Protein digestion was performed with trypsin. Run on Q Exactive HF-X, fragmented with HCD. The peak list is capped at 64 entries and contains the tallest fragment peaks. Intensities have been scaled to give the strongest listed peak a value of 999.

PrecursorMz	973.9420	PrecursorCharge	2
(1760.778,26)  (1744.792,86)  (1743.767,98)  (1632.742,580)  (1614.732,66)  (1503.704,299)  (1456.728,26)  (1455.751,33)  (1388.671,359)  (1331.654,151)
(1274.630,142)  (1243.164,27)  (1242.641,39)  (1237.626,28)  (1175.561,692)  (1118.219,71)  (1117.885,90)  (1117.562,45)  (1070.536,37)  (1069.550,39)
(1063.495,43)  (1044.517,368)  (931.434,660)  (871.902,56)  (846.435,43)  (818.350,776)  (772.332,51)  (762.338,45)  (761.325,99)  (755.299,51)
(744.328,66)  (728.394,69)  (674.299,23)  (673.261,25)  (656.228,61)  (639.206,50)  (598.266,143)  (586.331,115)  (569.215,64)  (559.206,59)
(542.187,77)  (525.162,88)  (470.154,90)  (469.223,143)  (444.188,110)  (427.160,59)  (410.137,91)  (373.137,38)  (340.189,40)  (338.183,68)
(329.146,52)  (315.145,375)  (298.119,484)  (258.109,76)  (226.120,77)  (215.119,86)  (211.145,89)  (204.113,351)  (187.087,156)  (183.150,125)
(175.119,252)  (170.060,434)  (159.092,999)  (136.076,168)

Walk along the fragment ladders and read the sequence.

Charge 2+ and m/z 973.9420 put the neutral mass of the precursor at 1945.869 Da.

y ions: C-terminus first, starting mass water plus a proton (19.018):
y1 175.119: +156.101 = R
y2 338.183: +163.064 = Y
y3 469.223: +131.040 = M
y4 598.266: +129.043 = E
y5 761.325: +163.059 = Y
y6 818.350: +57.025 = G
y7 931.434: +113.084 = L/I
y8 1044.517: +113.083 = L/I
y9 1175.561: +131.044 = M
y10 1274.630: +99.069 = V
y11 1331.654: +57.024 = G
y12 1388.671: +57.017 = G
y13 1503.704: +115.033 = D
y14 1632.742: +129.038 = E
Between the last y ion and the whole peptide (MH+): 314.13 = maybe Q + W; order not shown

b fragments, read from the N-terminus, starting with one proton (1.007):
b2 315.145: +314.138 = maybe Q + W; order not shown
b3 444.188: +129.043 = E
b? 673.261: +229.073 = maybe D + N; order not shown
b? 772.332: +99.071 = V

Putting the steps together: [gap 314.138]EDGGVMLLGYEMYR. This is not a full sequence. Any L could be I.

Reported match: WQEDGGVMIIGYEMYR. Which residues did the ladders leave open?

WQ accounts for the 314.138 gap (calc. 314.138).
The peptide's calculated mass is 1945.870 Da.

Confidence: 0.99
Peak identities:
136.076 → Imm-Y
159.092 → Imm-W
175.119 → y1
258.109 → internal QE
298.119 → b2-NH3
315.145 → b2
329.146 → internal DGGV
338.183 → y2
373.137 → internal QED
427.160 → b3-NH3
444.188 → b3
469.223 → y3
542.187 → b4-NH3
598.266 → y4
656.228 → b6-NH3
673.261 → b6
744.328 → a7
755.299 → b7-NH3
761.325 → y5
772.332 → b7
818.350 → y6
871.902 → y15-H2O^2
931.434 → y7
1044.517 → y8
1175.561 → y9
1274.630 → y10
1331.654 → y11
1388.671 → y12
1503.704 → y13
1614.732 → y14-H2O
1632.742 → y14
1743.767 → y15-NH3